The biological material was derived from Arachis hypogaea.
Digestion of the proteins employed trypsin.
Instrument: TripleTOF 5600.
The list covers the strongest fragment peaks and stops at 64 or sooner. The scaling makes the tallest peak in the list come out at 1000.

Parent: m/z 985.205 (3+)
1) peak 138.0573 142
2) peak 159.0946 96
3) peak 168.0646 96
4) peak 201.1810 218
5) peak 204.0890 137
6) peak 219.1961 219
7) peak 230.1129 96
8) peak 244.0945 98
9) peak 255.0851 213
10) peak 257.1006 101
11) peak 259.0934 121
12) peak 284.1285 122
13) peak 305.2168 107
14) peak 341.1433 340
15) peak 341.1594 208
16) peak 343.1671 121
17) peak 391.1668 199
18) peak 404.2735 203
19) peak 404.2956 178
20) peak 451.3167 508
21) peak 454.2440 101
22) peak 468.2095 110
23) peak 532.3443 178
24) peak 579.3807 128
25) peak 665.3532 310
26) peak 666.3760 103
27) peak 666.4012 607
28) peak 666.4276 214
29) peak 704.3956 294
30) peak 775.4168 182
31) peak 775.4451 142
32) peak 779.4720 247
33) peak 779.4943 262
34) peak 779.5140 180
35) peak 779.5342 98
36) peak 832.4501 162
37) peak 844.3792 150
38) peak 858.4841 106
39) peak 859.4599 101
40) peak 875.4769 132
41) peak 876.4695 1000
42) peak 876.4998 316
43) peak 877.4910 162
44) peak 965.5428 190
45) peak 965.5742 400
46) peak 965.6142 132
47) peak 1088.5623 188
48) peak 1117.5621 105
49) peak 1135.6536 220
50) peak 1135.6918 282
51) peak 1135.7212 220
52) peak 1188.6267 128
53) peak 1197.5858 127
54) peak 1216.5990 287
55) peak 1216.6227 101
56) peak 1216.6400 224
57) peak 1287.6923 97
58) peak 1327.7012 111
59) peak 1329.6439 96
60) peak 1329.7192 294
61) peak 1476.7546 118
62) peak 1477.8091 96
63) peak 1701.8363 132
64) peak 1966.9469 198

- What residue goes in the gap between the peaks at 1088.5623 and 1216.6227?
  The step is 128.0604; glutamine (Q) has residue mass 128.0586 and matches it.

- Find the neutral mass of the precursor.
  With 1.00728 as the proton mass, (m/z − 1.00728) × 3 = 2952.593 Da.

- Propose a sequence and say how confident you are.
  #1 [iTRAQ8plex]-VQGDATPDQLFQDVGLWLSQK[iTRAQ8plex] [confident, 99%]

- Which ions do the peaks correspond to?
  b6 876.4695
y3 666.4012
y1 451.3167
y5 965.5742
int. PDQ 341.1433
b10 1329.7192
b4 704.3956
y7 1135.6918
y4 779.4943
b1 404.2735
b8 1088.5623
b5 775.4168
b2 532.3443
b13-18 1701.8363
y2 579.3807
a9 1188.6267
b11 1476.7546
y9-18^2 666.3760
b9 1216.6227
b6-17 859.4599
int. DQ 244.0945
imm W 159.0946
y10 1477.8091